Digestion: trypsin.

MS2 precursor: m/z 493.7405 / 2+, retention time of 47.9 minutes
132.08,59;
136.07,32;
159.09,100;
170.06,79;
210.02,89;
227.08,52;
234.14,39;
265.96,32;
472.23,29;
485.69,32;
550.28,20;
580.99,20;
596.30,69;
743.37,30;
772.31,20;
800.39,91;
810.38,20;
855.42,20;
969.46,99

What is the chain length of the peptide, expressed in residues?
8 residues long.

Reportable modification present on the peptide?
No modifications to list.

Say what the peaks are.
y2 +SK (234.14), y5 +TNF (596.30), y6 +F (743.37), y7 +G (800.39), Imm-W (159.09)

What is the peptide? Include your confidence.
WGFTNFSK
Conf.: high